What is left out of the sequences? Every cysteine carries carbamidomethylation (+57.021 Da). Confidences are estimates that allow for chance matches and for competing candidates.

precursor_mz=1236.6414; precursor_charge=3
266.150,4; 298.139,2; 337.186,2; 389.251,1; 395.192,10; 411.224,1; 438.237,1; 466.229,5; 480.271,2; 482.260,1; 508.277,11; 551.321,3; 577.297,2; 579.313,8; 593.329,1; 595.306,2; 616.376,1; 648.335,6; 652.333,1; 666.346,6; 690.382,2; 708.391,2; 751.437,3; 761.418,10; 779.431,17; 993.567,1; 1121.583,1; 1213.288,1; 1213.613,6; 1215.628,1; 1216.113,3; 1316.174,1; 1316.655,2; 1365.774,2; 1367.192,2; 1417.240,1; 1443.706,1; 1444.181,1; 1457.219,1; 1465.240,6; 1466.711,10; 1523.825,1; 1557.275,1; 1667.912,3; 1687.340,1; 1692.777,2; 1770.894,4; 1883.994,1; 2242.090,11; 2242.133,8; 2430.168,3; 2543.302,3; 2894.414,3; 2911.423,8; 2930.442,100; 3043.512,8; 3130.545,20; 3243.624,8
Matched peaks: 389.251 y3, 616.376 y5, 993.567 y8, 1365.774 y11, 1667.912 y15, 1883.994 y17, 2242.133 y21, 1121.583 y21^2, 2543.302 y24, 266.150 b3, 337.186 b4, 466.229 b5, 579.313 b6, 666.346 b7, 779.431 b8, 2242.090 b24, 1465.240 b30^2, 648.335 b7-H2O, 761.418 b8-H2O, 2911.423 b30-H2O, 438.237 a5, 551.321 a6, 751.437 a8, 298.139 int PAE, 395.192 int PPAE, 411.224 int PAEI, 508.277 int PPAEI, 595.306 int PPAEIS
Rank 1: APPAEISIPTTSISTPSSSSESGGTKPFTLYNITLR
Conf.: 0.90
PTMs: none
Chemical formula: C163H263N41O57
Backbone bonds with an ion: 16 of 35
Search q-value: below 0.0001
Taxon: Sordaria macrospora

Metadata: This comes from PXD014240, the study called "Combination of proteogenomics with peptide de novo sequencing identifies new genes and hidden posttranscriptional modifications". The sample was prepared from Sordaria macrospora. Sample details: strain: R19027 (wild type); genotype: wild type; genome: PRJNA391581; material: mycelium; time: 7 days; medium: BMM liquid medium; method: trypsin digestion, pH 8. The digesting enzyme was trypsin.